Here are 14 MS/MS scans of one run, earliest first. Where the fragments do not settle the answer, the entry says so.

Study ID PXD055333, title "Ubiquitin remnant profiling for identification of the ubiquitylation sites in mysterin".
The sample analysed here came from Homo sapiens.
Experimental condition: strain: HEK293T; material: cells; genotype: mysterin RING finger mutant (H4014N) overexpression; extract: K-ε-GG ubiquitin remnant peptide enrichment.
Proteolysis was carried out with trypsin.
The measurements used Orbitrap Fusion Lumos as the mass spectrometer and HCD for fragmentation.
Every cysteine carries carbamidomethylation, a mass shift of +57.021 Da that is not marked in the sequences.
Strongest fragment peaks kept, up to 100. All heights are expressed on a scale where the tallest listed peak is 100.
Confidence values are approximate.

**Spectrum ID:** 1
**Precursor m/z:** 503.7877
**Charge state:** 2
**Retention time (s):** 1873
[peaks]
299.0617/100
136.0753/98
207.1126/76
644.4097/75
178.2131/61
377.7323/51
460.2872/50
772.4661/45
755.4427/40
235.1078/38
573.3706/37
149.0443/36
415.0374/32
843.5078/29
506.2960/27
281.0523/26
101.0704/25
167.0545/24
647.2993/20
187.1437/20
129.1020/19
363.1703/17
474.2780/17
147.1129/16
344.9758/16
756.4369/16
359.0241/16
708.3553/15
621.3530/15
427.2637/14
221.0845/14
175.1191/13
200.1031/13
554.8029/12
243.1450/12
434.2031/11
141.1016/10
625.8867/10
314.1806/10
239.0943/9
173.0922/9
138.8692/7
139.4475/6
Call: YAQAIK[GG]AK (confidence 0.98)
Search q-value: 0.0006 | Neutral mass: 1005.561 Da
What each peak is: 147.1129 [y1]; 460.2872 [y3]; 573.3706 [y4]; 644.4097 [y5]; 772.4661 [y6]; 843.5078 [y7]; 235.1078 [b2]; 363.1703 [b3]; 434.2031 [b4]; 129.1020 [y1-18]; 755.4427 [y6-17]; 207.1126 [a2]; 200.1031 [int. AQ]; 314.1806 [int. K[GG]A]; 427.2637 [int. AIK[GG]]; 101.0704 [imm Q]; 136.0753 [imm Y]

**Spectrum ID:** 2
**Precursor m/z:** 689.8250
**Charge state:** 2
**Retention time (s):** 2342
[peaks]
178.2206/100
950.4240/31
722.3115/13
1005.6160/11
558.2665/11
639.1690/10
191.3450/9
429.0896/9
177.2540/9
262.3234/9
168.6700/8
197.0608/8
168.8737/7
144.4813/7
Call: WK[GG]EVAQDCTK (confidence 0.90)
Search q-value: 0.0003 | Neutral mass: 1377.635 Da
What each peak is: 722.3115 [y6]; 950.4240 [y8]; 558.2665 [b3]

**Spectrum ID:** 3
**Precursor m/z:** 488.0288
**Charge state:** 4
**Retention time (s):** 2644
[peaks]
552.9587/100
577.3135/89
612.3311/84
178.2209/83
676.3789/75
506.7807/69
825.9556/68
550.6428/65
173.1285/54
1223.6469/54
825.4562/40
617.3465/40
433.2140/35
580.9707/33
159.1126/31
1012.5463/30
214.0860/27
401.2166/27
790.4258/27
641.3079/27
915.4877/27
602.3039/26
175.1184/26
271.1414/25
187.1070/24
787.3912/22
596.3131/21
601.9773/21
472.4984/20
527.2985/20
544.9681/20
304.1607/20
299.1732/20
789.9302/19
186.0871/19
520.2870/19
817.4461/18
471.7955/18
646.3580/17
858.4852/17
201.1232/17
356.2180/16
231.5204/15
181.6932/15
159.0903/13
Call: VSLANLKPNPGSKK[GG]PER (confidence 0.60); alternatively VSLANLKPNPGSK[GG]KPER (confidence 0.40)
These differ only in where the modification sits.
Neutral mass: 1948.086 Da
What each peak is (first sequence): 175.1184 [y1]; 304.1607 [y2]; 401.2166 [y3]; 858.4852 [y6]; 915.4877 [y7]; 1012.5463 [y8]; 506.7807 [y8^2]; 1223.6469 [y10]; 612.3311 [y10^2]; 676.3789 [y11^2]; 789.9302 [y13^2]; 825.4562 [y14^2]; 550.6428 [y14^3]; 617.3465 [y16^3]; 187.1070 [b2]; 159.1126 [a2]; 173.1285 [int. SL-28]; 186.0871 [int. AN]; 201.1232 [int. SL]; 299.1732 [int. LAN]; 790.4258 [y13^2 M+1]; 825.9556 [y14^2 M+1]

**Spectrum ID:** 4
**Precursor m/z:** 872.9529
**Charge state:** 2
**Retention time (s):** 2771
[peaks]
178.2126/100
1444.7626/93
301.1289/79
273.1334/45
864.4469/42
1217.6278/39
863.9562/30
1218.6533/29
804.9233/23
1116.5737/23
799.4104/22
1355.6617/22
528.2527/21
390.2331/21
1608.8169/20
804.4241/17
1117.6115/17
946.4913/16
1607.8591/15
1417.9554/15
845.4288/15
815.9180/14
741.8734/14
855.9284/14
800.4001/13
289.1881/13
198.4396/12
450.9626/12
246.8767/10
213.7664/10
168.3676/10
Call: HYGGLTGLNK[GG]AETAAK (confidence 0.90)
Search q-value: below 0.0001 | Neutral mass: 1743.891 Da
What each peak is: 289.1881 [y3]; 390.2331 [y4]; 946.4913 [y8]; 1217.6278 [y11]; 1444.7626 [y14]; 1607.8591 [y15]; 804.4241 [y15^2]; 301.1289 [b2]; 528.2527 [b5]; 799.4104 [b8]; 1355.6617 [b12]; 273.1334 [a2]; 863.9562 [parent-18^2]; 864.4469 [parent-17^2]; 804.9233 [y15^2 M+1]

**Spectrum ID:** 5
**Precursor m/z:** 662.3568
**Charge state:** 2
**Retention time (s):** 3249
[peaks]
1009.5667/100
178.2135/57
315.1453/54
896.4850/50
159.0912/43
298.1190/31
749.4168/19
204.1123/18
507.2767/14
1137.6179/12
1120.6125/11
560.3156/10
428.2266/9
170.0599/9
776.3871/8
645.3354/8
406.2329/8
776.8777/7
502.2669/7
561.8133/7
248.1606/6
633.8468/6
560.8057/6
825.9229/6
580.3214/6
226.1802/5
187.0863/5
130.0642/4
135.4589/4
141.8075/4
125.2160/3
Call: WQIFK[GG]TSATK (confidence 0.99)
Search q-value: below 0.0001 | Neutral mass: 1322.699 Da
What each peak is: 248.1606 [y2]; 406.2329 [y4]; 507.2767 [y5]; 749.4168 [y6]; 896.4850 [y7]; 1009.5667 [y8]; 1137.6179 [y9]; 315.1453 [b2]; 428.2266 [b3]; 560.3156 [y9-18^2]; 560.8057 [y9-17^2]; 298.1190 [b2-17]; 159.0912 [imm W]

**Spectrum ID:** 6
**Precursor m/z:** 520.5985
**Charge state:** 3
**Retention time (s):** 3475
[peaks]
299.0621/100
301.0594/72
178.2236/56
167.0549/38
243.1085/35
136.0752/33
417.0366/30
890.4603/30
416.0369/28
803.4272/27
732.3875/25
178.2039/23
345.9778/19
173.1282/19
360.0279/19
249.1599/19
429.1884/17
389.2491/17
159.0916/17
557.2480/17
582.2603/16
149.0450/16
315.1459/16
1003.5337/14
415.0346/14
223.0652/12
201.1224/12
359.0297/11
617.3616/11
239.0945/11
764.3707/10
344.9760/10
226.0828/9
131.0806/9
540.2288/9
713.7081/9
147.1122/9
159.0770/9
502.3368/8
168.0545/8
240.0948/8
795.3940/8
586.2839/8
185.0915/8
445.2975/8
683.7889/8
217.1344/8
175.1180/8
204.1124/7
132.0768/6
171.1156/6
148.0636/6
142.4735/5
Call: NQWQLSADDLK[GG]K (confidence 0.98)
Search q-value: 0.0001 | Neutral mass: 1558.774 Da
What each peak is: 147.1122 [y1]; 389.2491 [y2]; 502.3368 [y3]; 617.3616 [y4]; 732.3875 [y5]; 803.4272 [y6]; 890.4603 [y7]; 1003.5337 [y8]; 243.1085 [b2]; 429.1884 [b3]; 557.2480 [b4]; 226.0828 [b2-17]; 540.2288 [b4-17]; 586.2839 [int. DDLK[GG]]; 159.0916 [imm W]

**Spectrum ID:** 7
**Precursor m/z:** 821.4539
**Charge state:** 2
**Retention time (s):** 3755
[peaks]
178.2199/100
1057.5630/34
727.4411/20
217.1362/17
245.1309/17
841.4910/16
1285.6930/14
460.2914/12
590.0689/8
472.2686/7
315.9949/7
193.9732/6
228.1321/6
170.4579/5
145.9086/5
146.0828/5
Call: MLLNLSENPAVAK[GG]K (confidence 0.85)
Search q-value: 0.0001 | Neutral mass: 1640.893 Da
What each peak is: 460.2914 [y3]; 727.4411 [y6]; 841.4910 [y7]; 1057.5630 [y9]; 245.1309 [b2]; 217.1362 [a2]; 228.1321 [int. LN]

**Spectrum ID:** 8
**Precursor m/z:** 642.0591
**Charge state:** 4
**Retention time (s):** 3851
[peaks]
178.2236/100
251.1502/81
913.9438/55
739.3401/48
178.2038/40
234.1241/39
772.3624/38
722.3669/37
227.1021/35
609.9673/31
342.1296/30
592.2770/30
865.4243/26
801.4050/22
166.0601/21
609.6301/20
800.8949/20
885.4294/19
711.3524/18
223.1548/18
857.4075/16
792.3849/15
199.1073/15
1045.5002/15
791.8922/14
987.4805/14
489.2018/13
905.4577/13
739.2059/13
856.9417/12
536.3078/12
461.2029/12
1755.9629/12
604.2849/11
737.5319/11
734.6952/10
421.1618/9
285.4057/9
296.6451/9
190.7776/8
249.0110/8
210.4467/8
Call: LHPEDFPEEDKK[GG]TYGEIFEK (confidence 0.50); alternatively LHPEDFPEEDK[GG]KTYGEIFEK (confidence 0.40)
These differ only in where the modification sits.
Neutral mass: 2564.207 Da
What each peak is (first sequence): 536.3078 [y4]; 722.3669 [y6]; 885.4294 [y7]; 800.8949 [y12^2]; 865.4243 [y13^2]; 913.9438 [y14^2]; 609.6301 [y14^3]; 987.4805 [y15^2]; 772.3624 [y18^3]; 251.1502 [b2]; 592.2770 [b5]; 296.6451 [b5^2]; 739.3401 [b6]; 791.8922 [y12-18^2]; 792.3849 [y12-17^2]; 223.1548 [a2]; 199.1073 [int. PE-28]; 227.1021 [int. PE]; 342.1296 [int. PED]; 489.2018 [int. PEDF]; 609.9673 [y14^3 M+1]

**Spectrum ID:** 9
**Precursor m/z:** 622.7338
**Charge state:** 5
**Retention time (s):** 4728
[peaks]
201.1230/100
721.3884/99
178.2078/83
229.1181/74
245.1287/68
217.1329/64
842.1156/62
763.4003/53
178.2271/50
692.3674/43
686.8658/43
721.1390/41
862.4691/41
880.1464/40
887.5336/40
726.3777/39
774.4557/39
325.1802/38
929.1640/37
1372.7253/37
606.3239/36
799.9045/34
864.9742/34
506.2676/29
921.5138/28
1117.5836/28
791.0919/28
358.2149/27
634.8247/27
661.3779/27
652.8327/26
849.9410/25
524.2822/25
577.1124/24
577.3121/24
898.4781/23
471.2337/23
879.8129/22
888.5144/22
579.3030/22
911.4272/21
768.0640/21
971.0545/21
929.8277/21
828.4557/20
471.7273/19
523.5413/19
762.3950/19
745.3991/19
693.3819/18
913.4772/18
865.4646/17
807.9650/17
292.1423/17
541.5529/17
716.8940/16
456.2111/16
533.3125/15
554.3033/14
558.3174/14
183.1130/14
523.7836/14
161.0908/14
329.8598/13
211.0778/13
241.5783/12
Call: VEPFLPGHYEVLDLKPNGK[GG]VASVEMVK (confidence 0.90)
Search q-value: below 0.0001 | Neutral mass: 3108.633 Da
What each peak is: 506.2676 [y4]; 692.3674 [y6]; 763.4003 [y7]; 862.4691 [y8]; 1372.7253 [y12]; 686.8658 [y12^2]; 864.9742 [y15^2]; 921.5138 [y16^2]; 971.0545 [y17^2]; 842.1156 [y22^3]; 879.8129 [y23^3]; 577.1124 [y25^5]; 229.1181 [b2]; 634.8247 [b11^2]; 745.3991 [y7-18]; 201.1230 [a2]; 292.1423 [int. PGH]; 358.2149 [int. PFL]; 577.3121 [y25^5 M+1]; 880.1464 [y23^3 M+1]

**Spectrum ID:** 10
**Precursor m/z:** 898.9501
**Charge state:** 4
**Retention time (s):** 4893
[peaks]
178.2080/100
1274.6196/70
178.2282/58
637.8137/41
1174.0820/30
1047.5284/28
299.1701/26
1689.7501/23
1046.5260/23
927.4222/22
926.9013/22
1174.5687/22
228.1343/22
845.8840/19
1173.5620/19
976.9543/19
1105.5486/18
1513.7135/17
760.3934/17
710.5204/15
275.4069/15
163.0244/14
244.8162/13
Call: INAANYASVK[GG]TPALIVYGDQDPMGQTSFEHLK (confidence 0.90)
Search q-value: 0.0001 | Neutral mass: 3591.771 Da
What each peak is: 760.3934 [y6]; 1046.5260 [y9]; 1274.6196 [y11]; 637.8137 [y11^2]; 1689.7501 [y15]; 926.9013 [y16^2]; 1173.5620 [y21^2]; 228.1343 [b2]; 299.1701 [b3]; 1047.5284 [y9 M+1]

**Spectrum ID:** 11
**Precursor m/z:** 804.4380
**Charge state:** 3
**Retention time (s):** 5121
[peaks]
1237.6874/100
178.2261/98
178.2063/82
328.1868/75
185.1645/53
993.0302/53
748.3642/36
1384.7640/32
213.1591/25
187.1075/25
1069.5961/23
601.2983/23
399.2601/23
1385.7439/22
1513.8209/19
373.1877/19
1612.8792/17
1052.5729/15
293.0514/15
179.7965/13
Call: LVDVPFQVEFPAPK[GG]NELVQK (confidence 0.85)
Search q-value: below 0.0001 | Neutral mass: 2410.292 Da
What each peak is: 1069.5961 [y8]; 1237.6874 [y10]; 1384.7640 [y11]; 1513.8209 [y12]; 1612.8792 [y13]; 993.0302 [y16^2]; 213.1591 [b2]; 328.1868 [b3]; 1052.5729 [y8-17]; 185.1645 [a2]; 373.1877 [int. PFQ]; 601.2983 [int. PFQVE]; 748.3642 [int. PFQVEF]

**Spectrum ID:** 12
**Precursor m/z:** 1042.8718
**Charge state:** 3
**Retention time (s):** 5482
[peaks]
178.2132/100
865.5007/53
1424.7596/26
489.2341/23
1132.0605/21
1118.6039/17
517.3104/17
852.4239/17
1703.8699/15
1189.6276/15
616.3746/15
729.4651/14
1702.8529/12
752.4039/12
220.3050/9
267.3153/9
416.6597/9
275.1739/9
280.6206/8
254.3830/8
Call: HLLSLMGIPYLDAPSEAEASCAALVK[GG]AGK (confidence 0.90)
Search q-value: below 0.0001 | Neutral mass: 3125.594 Da
What each peak is: 275.1739 [y3]; 517.3104 [y4]; 616.3746 [y5]; 729.4651 [y6]; 1118.6039 [y10]; 1189.6276 [y11]; 1702.8529 [y16]; 752.4039 [b7]; 865.5007 [b8]; 1424.7596 [b13]; 489.2341 [int. PYLD]; 1703.8699 [y16 M+1]

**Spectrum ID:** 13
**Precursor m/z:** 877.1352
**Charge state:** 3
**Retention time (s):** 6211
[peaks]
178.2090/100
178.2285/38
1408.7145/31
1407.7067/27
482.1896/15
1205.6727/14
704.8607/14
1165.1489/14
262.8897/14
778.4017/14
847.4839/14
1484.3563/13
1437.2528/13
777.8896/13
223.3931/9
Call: SLYK[GG]GLLSVFPADYNPLLFTEK (confidence 0.60)
Neutral mass: 2628.384 Da
What each peak is: 847.4839 [y7]; 1407.7067 [y12]; 777.8896 [y13^2]; 1205.6727 [b10-17]; 1408.7145 [y12 M+1]

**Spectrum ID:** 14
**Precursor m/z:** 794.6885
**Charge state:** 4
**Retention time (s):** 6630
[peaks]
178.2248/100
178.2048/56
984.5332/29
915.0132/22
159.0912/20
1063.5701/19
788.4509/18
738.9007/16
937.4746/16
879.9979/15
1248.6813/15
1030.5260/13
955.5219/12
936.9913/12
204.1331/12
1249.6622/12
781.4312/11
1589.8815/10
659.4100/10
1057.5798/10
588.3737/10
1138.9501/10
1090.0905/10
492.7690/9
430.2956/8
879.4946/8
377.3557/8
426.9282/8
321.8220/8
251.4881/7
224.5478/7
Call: LLGLGQK[GG]HLVMGDIPAAVNAFQEAASLLGK (confidence 0.90)
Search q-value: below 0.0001 | Neutral mass: 3174.725 Da
What each peak is: 204.1331 [y2]; 430.2956 [y4]; 588.3737 [y6]; 659.4100 [y7]; 788.4509 [y8]; 1063.5701 [y10]; 1248.6813 [y12]; 738.9007 [b13^2]; 1589.8815 [b14]; 879.4946 [b16^2]; 915.0132 [b17^2]; 955.5219 [b18-18^2]; 879.9979 [b16^2 M+1]